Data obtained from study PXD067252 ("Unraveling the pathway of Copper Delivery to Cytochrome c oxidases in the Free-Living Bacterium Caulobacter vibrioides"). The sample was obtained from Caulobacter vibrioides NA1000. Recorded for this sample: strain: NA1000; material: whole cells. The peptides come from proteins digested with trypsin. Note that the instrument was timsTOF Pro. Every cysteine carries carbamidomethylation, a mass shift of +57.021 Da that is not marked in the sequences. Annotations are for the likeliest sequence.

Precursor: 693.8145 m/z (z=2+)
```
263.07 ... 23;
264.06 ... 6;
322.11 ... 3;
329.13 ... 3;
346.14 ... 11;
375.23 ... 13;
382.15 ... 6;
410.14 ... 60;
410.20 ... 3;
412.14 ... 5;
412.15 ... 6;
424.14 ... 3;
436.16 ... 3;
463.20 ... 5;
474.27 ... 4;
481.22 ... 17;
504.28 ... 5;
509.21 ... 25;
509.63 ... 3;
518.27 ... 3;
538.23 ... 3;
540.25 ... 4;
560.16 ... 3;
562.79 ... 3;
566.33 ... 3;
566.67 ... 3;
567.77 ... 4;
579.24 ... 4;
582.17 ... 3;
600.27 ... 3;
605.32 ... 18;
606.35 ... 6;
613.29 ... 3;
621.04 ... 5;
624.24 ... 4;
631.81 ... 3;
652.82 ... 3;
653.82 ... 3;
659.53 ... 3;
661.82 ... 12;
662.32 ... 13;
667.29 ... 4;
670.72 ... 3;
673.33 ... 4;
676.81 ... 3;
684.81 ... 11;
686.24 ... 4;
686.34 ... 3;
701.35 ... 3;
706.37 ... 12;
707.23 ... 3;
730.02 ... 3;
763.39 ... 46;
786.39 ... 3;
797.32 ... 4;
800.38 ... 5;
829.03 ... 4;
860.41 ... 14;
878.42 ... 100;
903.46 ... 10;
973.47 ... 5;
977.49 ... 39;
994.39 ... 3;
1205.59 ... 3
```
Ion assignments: 375.23: y3 | 504.28: y4 | 605.32: y5 | 706.37: y6 | 763.39: y7 | 878.42: y8 | 977.49: y9 | 562.79: y10^2+ | 263.07: b2 | 410.14: b3 | 509.21: b4 | 624.24: b5 | 860.41: y8-H2O | 346.14: b3-CH4SO | 994.39: b9-H2O | 382.15: a3 | 661.82: precursor-CH4SO^2+ | 684.81: precursor-H2O^2+ | 662.32: precursor-CH4SO^2+ M+1
Suggested sequence: M[Oxidation]DFVDGTTETVR
Confidence: 99%
Modified residues: oxidation on M1; Molecular formula: C57H91N15O23S; Precursor mass error: +0.8 ppm; Share of listed intensity explained: 69%; Bond coverage: 8 of 11; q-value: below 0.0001; Protein: Membrane alanine aminopeptidase (CCNA_01202, A0A0H3C5Y0); Position in protein: 704-715; Protein's organism: Caulobacter vibrioides; Order not shown by the fragments: M1-D2, T10-R12